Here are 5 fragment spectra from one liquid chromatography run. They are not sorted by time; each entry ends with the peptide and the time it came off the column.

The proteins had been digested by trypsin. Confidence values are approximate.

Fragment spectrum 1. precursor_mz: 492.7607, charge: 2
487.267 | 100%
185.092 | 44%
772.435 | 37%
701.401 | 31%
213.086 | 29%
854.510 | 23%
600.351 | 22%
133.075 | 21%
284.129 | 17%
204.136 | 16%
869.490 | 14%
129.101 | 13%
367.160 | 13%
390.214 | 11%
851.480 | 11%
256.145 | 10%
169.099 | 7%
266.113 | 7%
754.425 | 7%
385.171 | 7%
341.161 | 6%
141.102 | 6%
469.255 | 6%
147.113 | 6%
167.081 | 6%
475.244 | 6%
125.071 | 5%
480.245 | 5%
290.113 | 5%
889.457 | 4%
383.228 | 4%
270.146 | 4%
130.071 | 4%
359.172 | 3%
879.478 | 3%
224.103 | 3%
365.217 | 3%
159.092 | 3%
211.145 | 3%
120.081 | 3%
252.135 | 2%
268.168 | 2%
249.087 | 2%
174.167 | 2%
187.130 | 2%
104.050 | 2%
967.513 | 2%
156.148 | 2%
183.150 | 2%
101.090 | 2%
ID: DPATLPWGK
Certainty: 99%
Competing matches: -
Annotated peaks:
487.267 | 100% <y4>
185.092 | 44% <a2>
772.435 | 37% <y7>
701.401 | 31% <y6>
213.086 | 29% <b2>
854.510 | 23% <n/a>
600.351 | 22% <y5>
133.075 | 21% <n/a>
284.129 | 17% <n/a>
204.136 | 16% <y2>
869.490 | 14% <y8>
129.101 | 13% <y1-18>
367.160 | 13% <b4-18>
390.214 | 11% <y3>
851.480 | 11% <y8-18>
256.145 | 10% <n/a>
169.099 | 7% <int PA>
266.113 | 7% <b3-18>
754.425 | 7% <y7-18>
385.171 | 7% <b4>
341.161 | 6% <int PWG>
141.102 | 6% <int PA-28>
469.255 | 6% <y4-18>
147.113 | 6% <y1>
167.081 | 6% <n/a>
475.244 | 6% <n/a>
125.071 | 5% <n/a>
480.245 | 5% <b5-18>
290.113 | 5% <n/a>
889.457 | 4% <n/a>
383.228 | 4% <int PATL>
270.146 | 4% <int PAT>
130.071 | 4% <n/a>
359.172 | 3% <n/a>
879.478 | 3% <n/a>
224.103 | 3% <n/a>
365.217 | 3% <n/a>
159.092 | 3% <W immonium>
211.145 | 3% <int LP>
120.081 | 3% <n/a>
252.135 | 2% <int PAT-18>
268.168 | 2% <n/a>
249.087 | 2% <n/a>
174.167 | 2% <n/a>
187.130 | 2% <n/a>
104.050 | 2% <n/a>
967.513 | 2% <n/a>
156.148 | 2% <n/a>
183.150 | 2% <int LP-28>
101.090 | 2% <n/a>
Recorded at 34.1 min

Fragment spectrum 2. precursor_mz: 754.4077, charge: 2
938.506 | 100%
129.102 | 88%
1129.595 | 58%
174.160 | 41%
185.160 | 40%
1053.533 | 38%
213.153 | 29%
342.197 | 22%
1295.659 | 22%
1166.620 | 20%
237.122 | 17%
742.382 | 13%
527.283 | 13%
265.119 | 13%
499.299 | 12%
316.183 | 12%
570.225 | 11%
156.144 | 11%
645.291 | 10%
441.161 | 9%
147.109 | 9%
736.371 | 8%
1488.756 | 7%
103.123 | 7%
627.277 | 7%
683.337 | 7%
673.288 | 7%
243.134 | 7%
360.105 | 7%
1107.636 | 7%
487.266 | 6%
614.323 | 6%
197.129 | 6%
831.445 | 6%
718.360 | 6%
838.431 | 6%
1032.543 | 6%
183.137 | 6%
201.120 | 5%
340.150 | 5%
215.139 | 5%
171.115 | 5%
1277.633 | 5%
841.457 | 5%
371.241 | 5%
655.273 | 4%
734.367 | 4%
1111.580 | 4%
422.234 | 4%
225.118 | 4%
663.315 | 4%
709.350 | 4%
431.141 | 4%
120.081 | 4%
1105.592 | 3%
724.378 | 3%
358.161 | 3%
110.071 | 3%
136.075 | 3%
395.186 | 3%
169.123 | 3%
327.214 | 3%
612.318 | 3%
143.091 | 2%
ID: VIEIDPVQDQPVR
Certainty: 99%
Competing matches: -
Annotated peaks:
938.506 | 100% <y8>
129.102 | 88% <n/a>
1129.595 | 58% <n/a>
174.160 | 41% <n/a>
185.160 | 40% <n/a>
1053.533 | 38% <y9>
213.153 | 29% <n/a>
342.197 | 22% <b3>
1295.659 | 22% <y11>
1166.620 | 20% <y10>
237.122 | 17% <n/a>
742.382 | 13% <y6>
527.283 | 13% <n/a>
265.119 | 13% <n/a>
499.299 | 12% <y4>
316.183 | 12% <n/a>
570.225 | 11% <n/a>
156.144 | 11% <n/a>
645.291 | 10% <n/a>
441.161 | 9% <n/a>
147.109 | 9% <n/a>
736.371 | 8% <n/a>
1488.756 | 7% <n/a>
103.123 | 7% <n/a>
627.277 | 7% <n/a>
683.337 | 7% <n/a>
673.288 | 7% <n/a>
243.134 | 7% <n/a>
360.105 | 7% <n/a>
1107.636 | 7% <n/a>
487.266 | 6% <n/a>
614.323 | 6% <y5>
197.129 | 6% <n/a>
831.445 | 6% <n/a>
718.360 | 6% <n/a>
838.431 | 6% <n/a>
1032.543 | 6% <n/a>
183.137 | 6% <n/a>
201.120 | 5% <n/a>
340.150 | 5% <int EID-18>
215.139 | 5% <n/a>
171.115 | 5% <n/a>
1277.633 | 5% <y11-18>
841.457 | 5% <y7>
371.241 | 5% <y3>
655.273 | 4% <n/a>
734.367 | 4% <n/a>
1111.580 | 4% <n/a>
422.234 | 4% <n/a>
225.118 | 4% <n/a>
663.315 | 4% <n/a>
709.350 | 4% <n/a>
431.141 | 4% <n/a>
120.081 | 4% <n/a>
1105.592 | 3% <n/a>
724.378 | 3% <y6-18>
358.161 | 3% <int EID>
110.071 | 3% <n/a>
136.075 | 3% <n/a>
395.186 | 3% <n/a>
169.123 | 3% <n/a>
327.214 | 3% <n/a>
612.318 | 3% <n/a>
143.091 | 2% <n/a>
Recorded at 33.7 min

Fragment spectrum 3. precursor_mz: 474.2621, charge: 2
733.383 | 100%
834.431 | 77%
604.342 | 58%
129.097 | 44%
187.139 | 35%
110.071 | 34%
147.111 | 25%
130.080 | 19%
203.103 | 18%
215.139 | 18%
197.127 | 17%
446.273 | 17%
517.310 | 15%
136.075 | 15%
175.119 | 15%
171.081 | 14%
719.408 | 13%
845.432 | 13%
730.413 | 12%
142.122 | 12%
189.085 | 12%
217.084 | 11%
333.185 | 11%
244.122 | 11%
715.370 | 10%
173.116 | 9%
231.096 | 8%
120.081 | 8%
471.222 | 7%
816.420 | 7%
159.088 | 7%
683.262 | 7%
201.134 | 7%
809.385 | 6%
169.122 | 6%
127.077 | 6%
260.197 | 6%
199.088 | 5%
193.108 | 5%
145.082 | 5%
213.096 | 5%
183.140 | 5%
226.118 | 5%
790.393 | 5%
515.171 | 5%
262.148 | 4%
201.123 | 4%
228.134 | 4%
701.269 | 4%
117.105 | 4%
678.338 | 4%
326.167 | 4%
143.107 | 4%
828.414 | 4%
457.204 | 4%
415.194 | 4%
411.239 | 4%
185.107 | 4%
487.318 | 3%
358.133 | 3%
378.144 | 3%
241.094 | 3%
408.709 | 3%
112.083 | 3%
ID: ITESALASR
Certainty: 99%
Competing matches: -
Annotated peaks:
733.383 | 100% <y7>
834.431 | 77% <y8>
604.342 | 58% <y6>
129.097 | 44% <n/a>
187.139 | 35% <n/a>
110.071 | 34% <n/a>
147.111 | 25% <n/a>
130.080 | 19% <n/a>
203.103 | 18% <int TE-28>
215.139 | 18% <b2>
197.127 | 17% <b2-18>
446.273 | 17% <y4>
517.310 | 15% <y5>
136.075 | 15% <n/a>
175.119 | 15% <y1>
171.081 | 14% <n/a>
719.408 | 13% <n/a>
845.432 | 13% <n/a>
730.413 | 12% <n/a>
142.122 | 12% <n/a>
189.085 | 12% <n/a>
217.084 | 11% <n/a>
333.185 | 11% <y3>
244.122 | 11% <n/a>
715.370 | 10% <y7-18>
173.116 | 9% <n/a>
231.096 | 8% <int TE>
120.081 | 8% <n/a>
471.222 | 7% <n/a>
816.420 | 7% <y8-18>
159.088 | 7% <n/a>
683.262 | 7% <n/a>
201.134 | 7% <n/a>
809.385 | 6% <n/a>
169.122 | 6% <n/a>
127.077 | 6% <n/a>
260.197 | 6% <n/a>
199.088 | 5% <n/a>
193.108 | 5% <n/a>
145.082 | 5% <n/a>
213.096 | 5% <n/a>
183.140 | 5% <n/a>
226.118 | 5% <n/a>
790.393 | 5% <n/a>
515.171 | 5% <n/a>
262.148 | 4% <y2>
201.123 | 4% <n/a>
228.134 | 4% <n/a>
701.269 | 4% <n/a>
117.105 | 4% <n/a>
678.338 | 4% <n/a>
326.167 | 4% <b3-18>
143.107 | 4% <n/a>
828.414 | 4% <n/a>
457.204 | 4% <n/a>
415.194 | 4% <n/a>
411.239 | 4% <n/a>
185.107 | 4% <n/a>
487.318 | 3% <n/a>
358.133 | 3% <n/a>
378.144 | 3% <n/a>
241.094 | 3% <n/a>
408.709 | 3% <n/a>
112.083 | 3% <n/a>
Recorded at 6.9 min

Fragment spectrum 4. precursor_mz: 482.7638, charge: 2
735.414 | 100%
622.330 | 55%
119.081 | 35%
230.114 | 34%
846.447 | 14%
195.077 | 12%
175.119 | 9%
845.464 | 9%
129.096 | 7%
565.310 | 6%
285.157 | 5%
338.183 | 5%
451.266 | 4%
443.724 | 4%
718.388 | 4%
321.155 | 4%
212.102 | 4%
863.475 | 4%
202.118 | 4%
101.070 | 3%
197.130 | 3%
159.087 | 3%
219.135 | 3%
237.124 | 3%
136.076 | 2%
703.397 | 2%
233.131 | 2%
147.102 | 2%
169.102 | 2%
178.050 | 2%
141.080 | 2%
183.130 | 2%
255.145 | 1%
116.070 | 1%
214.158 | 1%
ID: TQLGNLYR
Certainty: 99%
Competing matches: -
Annotated peaks:
735.414 | 100% <y6>
622.330 | 55% <y5>
119.081 | 35% <n/a>
230.114 | 34% <b2>
846.447 | 14% <y7-17>
195.077 | 12% <n/a>
175.119 | 9% <y1>
845.464 | 9% <n/a>
129.096 | 7% <n/a>
565.310 | 6% <y4>
285.157 | 5% <int LGN>
338.183 | 5% <y2>
451.266 | 4% <y3>
443.724 | 4% <n/a>
718.388 | 4% <y6-17>
321.155 | 4% <y2-17>
212.102 | 4% <b2-18>
863.475 | 4% <y7>
202.118 | 4% <a2>
101.070 | 3% <Q immonium>
197.130 | 3% <n/a>
159.087 | 3% <n/a>
219.135 | 3% <n/a>
237.124 | 3% <n/a>
136.076 | 2% <Y immonium>
703.397 | 2% <n/a>
233.131 | 2% <n/a>
147.102 | 2% <n/a>
169.102 | 2% <n/a>
178.050 | 2% <n/a>
141.080 | 2% <n/a>
183.130 | 2% <n/a>
255.145 | 1% <n/a>
116.070 | 1% <n/a>
214.158 | 1% <n/a>
Recorded at 14.6 min

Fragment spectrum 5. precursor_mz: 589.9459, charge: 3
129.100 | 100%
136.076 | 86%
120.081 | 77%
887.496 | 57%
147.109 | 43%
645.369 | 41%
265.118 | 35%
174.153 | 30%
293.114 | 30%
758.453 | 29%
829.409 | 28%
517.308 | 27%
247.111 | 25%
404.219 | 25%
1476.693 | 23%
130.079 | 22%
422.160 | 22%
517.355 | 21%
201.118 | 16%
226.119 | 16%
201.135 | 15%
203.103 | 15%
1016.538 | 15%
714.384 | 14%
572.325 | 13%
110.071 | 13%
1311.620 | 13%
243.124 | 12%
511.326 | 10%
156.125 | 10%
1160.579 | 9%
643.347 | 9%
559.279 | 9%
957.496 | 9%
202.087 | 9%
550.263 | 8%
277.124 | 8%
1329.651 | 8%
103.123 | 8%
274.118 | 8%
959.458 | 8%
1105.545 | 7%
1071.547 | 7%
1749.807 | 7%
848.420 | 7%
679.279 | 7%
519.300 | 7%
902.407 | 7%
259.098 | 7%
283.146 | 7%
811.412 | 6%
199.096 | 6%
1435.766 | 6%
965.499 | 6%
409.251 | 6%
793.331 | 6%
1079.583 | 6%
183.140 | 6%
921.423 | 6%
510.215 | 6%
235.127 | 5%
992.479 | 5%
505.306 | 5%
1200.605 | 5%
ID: QYFEENKDASFYVK
Certainty: 99%
Competing matches: -
Annotated peaks:
129.100 | 100% <n/a>
136.076 | 86% <Y immonium>
120.081 | 77% <F immonium>
887.496 | 57% <n/a>
147.109 | 43% <n/a>
645.369 | 41% <n/a>
265.118 | 35% <n/a>
174.153 | 30% <n/a>
293.114 | 30% <n/a>
758.453 | 29% <n/a>
829.409 | 28% <y7>
517.308 | 27% <n/a>
247.111 | 25% <n/a>
404.219 | 25% <n/a>
1476.693 | 23% <y12>
130.079 | 22% <n/a>
422.160 | 22% <n/a>
517.355 | 21% <n/a>
201.118 | 16% <n/a>
226.119 | 16% <n/a>
201.135 | 15% <n/a>
203.103 | 15% <n/a>
1016.538 | 15% <n/a>
714.384 | 14% <y6>
572.325 | 13% <n/a>
110.071 | 13% <n/a>
1311.620 | 13% <y11-18>
243.124 | 12% <n/a>
511.326 | 10% <n/a>
156.125 | 10% <n/a>
1160.579 | 9% <n/a>
643.347 | 9% <y5>
559.279 | 9% <n/a>
957.496 | 9% <y8>
202.087 | 9% <n/a>
550.263 | 8% <n/a>
277.124 | 8% <n/a>
1329.651 | 8% <y11>
103.123 | 8% <n/a>
274.118 | 8% <b2-18>
959.458 | 8% <n/a>
1105.545 | 7% <n/a>
1071.547 | 7% <y9>
1749.807 | 7% <n/a>
848.420 | 7% <n/a>
679.279 | 7% <b5-18>
519.300 | 7% <n/a>
902.407 | 7% <n/a>
259.098 | 7% <n/a>
283.146 | 7% <n/a>
811.412 | 6% <y7-18>
199.096 | 6% <n/a>
1435.766 | 6% <n/a>
965.499 | 6% <n/a>
409.251 | 6% <y3>
793.331 | 6% <b6-18>
1079.583 | 6% <n/a>
183.140 | 6% <n/a>
921.423 | 6% <b7-18>
510.215 | 6% <n/a>
235.127 | 5% <n/a>
992.479 | 5% <n/a>
505.306 | 5% <n/a>
1200.605 | 5% <y10>
Looks chimeric with: YEELQITAGR (2+, m/z 590.30): 293.114 [b2]; 422.160 [b3]; 517.308 [y5]; 645.369 [y6]; 758.453 [y7]; 887.496 [y8]; 1016.538 [y9]
Recorded at 22.9 min